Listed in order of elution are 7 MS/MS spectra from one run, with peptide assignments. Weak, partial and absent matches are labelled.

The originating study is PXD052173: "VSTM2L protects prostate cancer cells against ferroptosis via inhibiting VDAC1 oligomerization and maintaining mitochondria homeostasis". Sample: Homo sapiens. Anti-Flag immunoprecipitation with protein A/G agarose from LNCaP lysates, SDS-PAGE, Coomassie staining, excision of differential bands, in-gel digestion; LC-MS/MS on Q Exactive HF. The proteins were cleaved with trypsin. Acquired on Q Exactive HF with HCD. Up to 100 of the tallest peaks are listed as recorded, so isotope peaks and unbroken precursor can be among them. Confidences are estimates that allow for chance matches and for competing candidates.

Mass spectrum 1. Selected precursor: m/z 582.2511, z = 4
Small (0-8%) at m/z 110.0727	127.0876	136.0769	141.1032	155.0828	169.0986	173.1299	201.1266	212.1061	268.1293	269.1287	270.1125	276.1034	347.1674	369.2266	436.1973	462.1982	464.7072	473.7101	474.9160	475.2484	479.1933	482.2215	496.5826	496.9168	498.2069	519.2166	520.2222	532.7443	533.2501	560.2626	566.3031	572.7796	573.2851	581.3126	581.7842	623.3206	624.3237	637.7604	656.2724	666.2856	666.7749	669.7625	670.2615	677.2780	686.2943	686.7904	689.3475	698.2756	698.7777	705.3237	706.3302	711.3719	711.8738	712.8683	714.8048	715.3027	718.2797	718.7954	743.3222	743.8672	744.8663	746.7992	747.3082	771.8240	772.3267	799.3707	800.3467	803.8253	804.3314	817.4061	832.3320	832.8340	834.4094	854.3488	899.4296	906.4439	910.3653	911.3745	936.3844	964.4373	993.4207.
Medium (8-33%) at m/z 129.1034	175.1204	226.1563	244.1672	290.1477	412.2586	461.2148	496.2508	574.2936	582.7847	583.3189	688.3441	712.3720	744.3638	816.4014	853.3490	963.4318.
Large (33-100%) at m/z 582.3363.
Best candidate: APKPDGPGGGPGGSHM(+15.99)GGNYGD(+57.02)DR
Reliability: 0.60
Not ruled out: APKPDGPGGGPGGSHM(+15.99)GGNYGDD(+57.02)R (prob. 0.15)
Positional isomers that this scan does not fully resolve.
Peak identities (best match):
- 110.07: immonium H
- 136.08: immonium Y
- 141.10: a2
- 169.10: b2
- 175.12: y1
- 212.11: internal-GPG
- 269.13: internal-GPGG
- 270.11: internal-PDG
- 290.15: y2
- 436.20: internal-PGGSH
- 462.20: y3
- 498.21: y14+++
- 519.22: y4
- 520.22: y4 13C
- 566.30: b6
- 637.76: y12-CH4SO++
- 669.76: y12++
- 670.26: y12++ 13C
- 677.28: y21+++
- 698.28: y13++
- 698.78: y13++ 13C
- 714.80: y14-CH4SO++
- 715.30: y14-CH4SO++ 13C
- 746.80: y14++
- 771.82: y16-CH4SO++
- 772.33: y16-CH4SO++ 13C
- 803.83: y16++
- 804.33: y16++ 13C
- 816.40: b10-H2O
- 817.41: b10-H2O 13C
- 832.33: y17++
- 832.83: y17++ 13C
- 834.41: b10
- 853.35: y7
- 854.35: y7 13C
- 910.37: y8
- 911.37: y8 13C

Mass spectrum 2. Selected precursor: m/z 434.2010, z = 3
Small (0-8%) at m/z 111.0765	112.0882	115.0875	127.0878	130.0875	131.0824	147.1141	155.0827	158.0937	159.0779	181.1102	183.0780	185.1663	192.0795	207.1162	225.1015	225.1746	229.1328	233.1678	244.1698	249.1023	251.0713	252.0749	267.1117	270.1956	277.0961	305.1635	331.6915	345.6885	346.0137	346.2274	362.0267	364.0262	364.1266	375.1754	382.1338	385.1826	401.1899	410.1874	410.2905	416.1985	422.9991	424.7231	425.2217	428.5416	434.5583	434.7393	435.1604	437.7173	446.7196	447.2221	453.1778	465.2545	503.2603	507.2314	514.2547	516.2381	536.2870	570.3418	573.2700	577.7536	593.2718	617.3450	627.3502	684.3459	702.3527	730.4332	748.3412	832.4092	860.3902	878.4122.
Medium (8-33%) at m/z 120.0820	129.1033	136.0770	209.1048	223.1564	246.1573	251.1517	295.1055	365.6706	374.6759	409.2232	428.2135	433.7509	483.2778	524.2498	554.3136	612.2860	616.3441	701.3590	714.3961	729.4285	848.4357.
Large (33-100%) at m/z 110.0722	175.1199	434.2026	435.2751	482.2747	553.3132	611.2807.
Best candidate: unidentified

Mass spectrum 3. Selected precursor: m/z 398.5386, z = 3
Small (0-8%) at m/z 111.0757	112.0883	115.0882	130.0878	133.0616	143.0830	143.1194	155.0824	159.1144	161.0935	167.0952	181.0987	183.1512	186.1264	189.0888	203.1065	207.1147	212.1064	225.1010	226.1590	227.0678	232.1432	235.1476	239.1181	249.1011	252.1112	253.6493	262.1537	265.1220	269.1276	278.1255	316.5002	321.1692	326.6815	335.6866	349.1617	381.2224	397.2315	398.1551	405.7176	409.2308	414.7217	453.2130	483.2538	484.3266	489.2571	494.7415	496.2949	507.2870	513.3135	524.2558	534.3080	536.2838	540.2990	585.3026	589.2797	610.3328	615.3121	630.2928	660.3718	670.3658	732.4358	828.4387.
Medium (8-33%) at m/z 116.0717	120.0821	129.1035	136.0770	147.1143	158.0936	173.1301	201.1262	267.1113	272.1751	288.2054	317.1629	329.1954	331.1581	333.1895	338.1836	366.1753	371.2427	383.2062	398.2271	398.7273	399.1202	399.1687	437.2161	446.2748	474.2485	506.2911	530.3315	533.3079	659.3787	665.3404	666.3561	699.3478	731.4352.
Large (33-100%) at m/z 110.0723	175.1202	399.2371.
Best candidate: (+27.99)-SLHSAHSLASR
Reliability: 0.70
Not ruled out: S(+27.99)LHSAHSLASR (prob. 0.20)
Positional isomers that this scan does not fully resolve.
Peak identities (best match):
- 110.07: immonium H
- 111.08: immonium H 13C
- 112.09: immonium R-NH3
- 158.09: y1-NH3
- 175.12: y1
- 201.13: a2
- 262.15: y2
- 326.68: y6-H2O++
- 331.16: b6++
- 333.19: y3
- 335.69: y6++
- 338.18: a3
- 366.18: b3
- 405.72: y8-H2O++
- 414.72: y8++
- 446.27: y4
- 453.21: b4
- 474.25: y9-H2O++
- 483.25: y9++
- 524.26: b5
- 533.31: y5
- 534.31: y5 13C
- 670.37: y6
- 828.44: y8

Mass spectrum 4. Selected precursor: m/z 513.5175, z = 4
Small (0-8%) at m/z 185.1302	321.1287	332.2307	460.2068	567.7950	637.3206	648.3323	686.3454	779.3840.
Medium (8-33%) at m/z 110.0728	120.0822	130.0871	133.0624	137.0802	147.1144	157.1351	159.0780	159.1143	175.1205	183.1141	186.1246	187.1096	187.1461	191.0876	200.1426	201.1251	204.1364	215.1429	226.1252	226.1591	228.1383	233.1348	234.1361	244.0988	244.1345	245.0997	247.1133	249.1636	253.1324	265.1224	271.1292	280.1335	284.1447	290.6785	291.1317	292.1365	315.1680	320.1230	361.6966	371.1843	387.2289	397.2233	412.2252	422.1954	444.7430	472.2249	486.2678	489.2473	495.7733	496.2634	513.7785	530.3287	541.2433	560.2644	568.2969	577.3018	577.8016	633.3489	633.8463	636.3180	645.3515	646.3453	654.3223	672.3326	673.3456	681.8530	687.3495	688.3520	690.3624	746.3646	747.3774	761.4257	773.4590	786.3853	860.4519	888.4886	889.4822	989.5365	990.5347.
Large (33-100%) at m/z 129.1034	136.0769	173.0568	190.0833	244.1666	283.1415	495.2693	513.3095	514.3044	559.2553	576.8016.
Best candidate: (+27.99)-TGKPM(+15.99)INLYTDKDTGKPK
Reliability: 0.85
Peak identities:
- 129.10: y1-H2O
- 130.09: y1-NH3
- 136.08: immonium Y
- 137.08: immonium Y 13C
- 147.11: y1
- 159.08: a2
- 186.12: internal-GK
- 215.14: y4++
- 244.17: y2
- 271.13: b5-H2O++
- 280.13: b5++
- 315.17: b3
- 387.23: y7++
- 412.23: b4
- 444.74: y8++
- 460.21: internal-TDKD
- 472.22: internal-PM(+15.99)IN
- 486.27: y9-H2O++
- 495.27: y9++
- 495.77: y9++ 13C
- 530.33: y5
- 541.24: b5-H2O
- 559.26: b5
- 567.80: y10-H2O++
- 568.30: y10-NH3++
- 576.80: y10++
- 577.30: y10++ 13C
- 577.80: y10++ 13C2
- 633.35: y11++
- 633.85: y11++ 13C
- 645.35: y6
- 654.32: b6-H2O
- 672.33: b6
- 681.85: y12-NH3++
- 690.36: y12++
- 773.46: y7
- 786.39: b7
- 860.45: y15-NH3++
- 888.49: y8
- 989.54: y9
- 990.53: y9 13C

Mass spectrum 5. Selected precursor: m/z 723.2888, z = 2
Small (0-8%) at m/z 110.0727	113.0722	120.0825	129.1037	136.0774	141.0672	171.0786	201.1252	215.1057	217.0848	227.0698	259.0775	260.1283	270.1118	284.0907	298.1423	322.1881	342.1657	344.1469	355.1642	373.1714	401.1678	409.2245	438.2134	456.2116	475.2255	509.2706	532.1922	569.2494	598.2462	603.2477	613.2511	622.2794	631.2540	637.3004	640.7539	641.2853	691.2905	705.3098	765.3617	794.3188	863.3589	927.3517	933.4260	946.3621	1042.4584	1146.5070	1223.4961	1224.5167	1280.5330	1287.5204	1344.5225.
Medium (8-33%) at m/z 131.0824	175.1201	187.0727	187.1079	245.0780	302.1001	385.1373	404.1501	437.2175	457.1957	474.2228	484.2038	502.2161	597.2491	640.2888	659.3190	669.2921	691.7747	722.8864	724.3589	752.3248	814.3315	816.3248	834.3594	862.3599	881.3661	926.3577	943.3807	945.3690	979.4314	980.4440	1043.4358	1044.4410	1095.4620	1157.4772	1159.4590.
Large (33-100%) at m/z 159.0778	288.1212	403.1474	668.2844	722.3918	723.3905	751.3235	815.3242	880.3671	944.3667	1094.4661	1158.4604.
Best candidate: TGEDVEM(+15.99)AC(+57.02)S(+27.99)FR
Reliability: 0.90
Peak identities:
- 120.08: immonium F
- 131.08: a2
- 141.07: b2-H2O
- 159.08: b2
- 175.12: y1
- 187.07: internal-GE
- 187.11: internal-DV-CO
- 215.11: internal-DV
- 217.08: internal-ED-CO
- 227.07: internal-ED-H2O
- 245.08: internal-ED
- 260.13: a3
- 270.11: b3-H2O
- 284.09: internal-GED-H2O
- 288.12: b3
- 302.10: internal-GED
- 322.19: y2
- 344.15: internal-EDV
- 385.14: b4-H2O
- 401.17: internal-GEDV
- 403.15: b4
- 404.15: b4 13C
- 437.22: y3
- 474.22: a5
- 475.23: a5 13C
- 484.20: b5-H2O
- 502.22: b5
- 597.25: y4
- 613.25: b6-H2O
- 631.25: b6
- 668.28: y5
- 669.29: y5 13C
- 691.29: parent-CH4SO++
- 751.32: y6-CH4SO
- 752.32: y6-CH4SO 13C
- 815.32: y6
- 816.32: y6 13C
- 880.37: y7-CH4SO
- 881.37: y7-CH4SO 13C
- 926.36: y7-H2O
- 944.37: y7
- 945.37: b9-CH4SO
- 979.43: y8-CH4SO
- 1043.44: y8
- 1044.44: y8 13C
- 1094.47: y9-CH4SO
- 1095.46: y9-CH4SO 13C
- 1158.46: y9
- 1159.46: y9 13C
- 1280.53: y11-CH4SO
- 1287.52: y10
- 1344.52: y11

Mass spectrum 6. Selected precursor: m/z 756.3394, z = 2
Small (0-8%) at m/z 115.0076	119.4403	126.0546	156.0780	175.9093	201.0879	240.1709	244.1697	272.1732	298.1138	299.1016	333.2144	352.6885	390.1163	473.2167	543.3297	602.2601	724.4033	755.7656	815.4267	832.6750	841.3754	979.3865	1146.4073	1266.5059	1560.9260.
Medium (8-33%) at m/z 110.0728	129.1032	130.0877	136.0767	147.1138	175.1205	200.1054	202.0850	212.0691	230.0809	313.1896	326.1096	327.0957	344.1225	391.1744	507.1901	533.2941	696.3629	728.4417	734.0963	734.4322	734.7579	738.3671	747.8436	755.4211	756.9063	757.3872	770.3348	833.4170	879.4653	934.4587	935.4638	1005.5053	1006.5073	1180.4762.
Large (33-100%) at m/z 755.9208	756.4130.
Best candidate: (+27.99)-SNNYATHYAESVK
Reliability: 0.65
Not ruled out: S(+27.99)NNYATHYAESVK (prob. 0.20)
Positional isomers that this scan does not fully resolve.
Peak identities (best match):
- 110.07: immonium H
- 129.10: y1-H2O
- 130.09: y1-NH3
- 136.08: immonium Y
- 147.11: y1
- 201.09: internal-AE
- 202.09: a2
- 212.07: b2-H2O
- 230.08: b2
- 326.11: b3-H2O
- 327.10: b3-NH3
- 333.21: y3
- 344.12: b3
- 473.22: internal-YATH
- 507.19: b4
- 533.29: y5
- 696.36: y6
- 747.84: parent-NH3++
- 833.42: y7
- 934.46: y8
- 935.46: y8 13C
- 979.39: b8
- 1005.51: y9
- 1006.51: y9 13C
- 1266.51: b11

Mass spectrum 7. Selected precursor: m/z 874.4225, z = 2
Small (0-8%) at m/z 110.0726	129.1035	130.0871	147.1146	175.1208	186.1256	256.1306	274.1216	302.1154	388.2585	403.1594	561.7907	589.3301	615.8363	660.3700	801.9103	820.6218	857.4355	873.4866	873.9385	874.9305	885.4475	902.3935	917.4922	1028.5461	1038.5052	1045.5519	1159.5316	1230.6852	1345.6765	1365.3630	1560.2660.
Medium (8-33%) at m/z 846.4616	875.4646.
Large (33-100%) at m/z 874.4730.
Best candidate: DWTDK(+57.02)QAWASNQLK
Reliability: 0.70
Peak identities:
- 129.10: y1-H2O
- 130.09: y1-NH3
- 147.11: y1
- 274.12: a2
- 302.12: b2
- 388.26: y3
- 403.16: b3
- 589.33: y5
- 615.84: y10++
- 660.37: y6
- 846.46: y7
- 902.39: b7
- 917.49: y8
- 1045.55: y9
- 1159.53: b9
- 1230.69: y10
- 1345.68: y11